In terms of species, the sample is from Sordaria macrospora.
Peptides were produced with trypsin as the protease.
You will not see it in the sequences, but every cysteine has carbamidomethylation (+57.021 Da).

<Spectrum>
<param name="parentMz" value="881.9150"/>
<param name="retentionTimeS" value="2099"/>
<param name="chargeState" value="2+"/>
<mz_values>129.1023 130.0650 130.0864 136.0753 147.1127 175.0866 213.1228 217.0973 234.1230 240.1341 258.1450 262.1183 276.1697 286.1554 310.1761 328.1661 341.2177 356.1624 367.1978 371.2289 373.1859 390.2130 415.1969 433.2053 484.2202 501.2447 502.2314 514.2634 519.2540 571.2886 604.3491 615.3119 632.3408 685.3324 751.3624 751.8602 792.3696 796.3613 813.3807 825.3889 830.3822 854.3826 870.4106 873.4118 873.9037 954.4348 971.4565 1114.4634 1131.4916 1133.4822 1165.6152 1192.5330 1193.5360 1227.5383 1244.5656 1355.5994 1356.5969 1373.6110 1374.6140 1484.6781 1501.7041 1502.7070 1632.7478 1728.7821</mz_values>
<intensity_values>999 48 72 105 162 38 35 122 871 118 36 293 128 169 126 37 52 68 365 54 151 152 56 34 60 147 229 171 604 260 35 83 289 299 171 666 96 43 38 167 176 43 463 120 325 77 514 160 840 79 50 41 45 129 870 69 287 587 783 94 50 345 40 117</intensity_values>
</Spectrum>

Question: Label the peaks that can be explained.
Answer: 147.1127 (y1); 310.1761 (y2); 367.1978 (y3); 514.2634 (y4); 571.2886 (y5); 685.3324 (y6); 813.3807 (y7); 870.4106 (y8); 971.4565 (y9); 1131.4916 (y10); 1244.5656 (y11); 1373.6110 (y12); 1501.7041 (y13); 751.3624 (y13++); 262.1183 (b2); 390.2130 (b3); 519.2540 (b4); 632.3408 (b5); 792.3696 (b6); 1192.5330 (b10); 129.1023 (y1-H2O); 130.0864 (y1-NH3); 796.3613 (y7-NH3); 954.4348 (y9-NH3); 1114.4634 (y10-NH3); 1227.5383 (y11-NH3); 1355.5994 (y12-H2O); 1356.5969 (y12-NH3); 1484.6781 (y13-NH3); 373.1859 (b3-NH3); 501.2447 (b4-H2O); 502.2314 (b4-NH3); 615.3119 (b5-NH3); 234.1230 (a2); 604.3491 (a5); 873.4118 (parent-NH3++); 240.1341 (internal KE-H2O); 258.1450 (internal KE); 276.1697 (internal FK); 371.2289 (internal KEL); 136.0753 (immonium Y); 1193.5360 (b10 iso1); 1374.6140 (y12 iso1)

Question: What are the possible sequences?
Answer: NFKELCTGQNGFGYK
Confidence in the match: 0.99

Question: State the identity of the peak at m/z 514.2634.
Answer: m/z 514.2634 is assigned as y4, that is, the last 4 residues (FGYK), charge 1+.

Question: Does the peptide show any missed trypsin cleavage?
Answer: 1; cleavage was missed after K3.

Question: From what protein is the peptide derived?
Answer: Peptidyl-prolyl cis-trans isomerase (SMACR_01404, A0A8S8ZUD7), residues 90 to 104.

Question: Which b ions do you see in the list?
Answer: b2, b3, b4, b5, b6 and b10.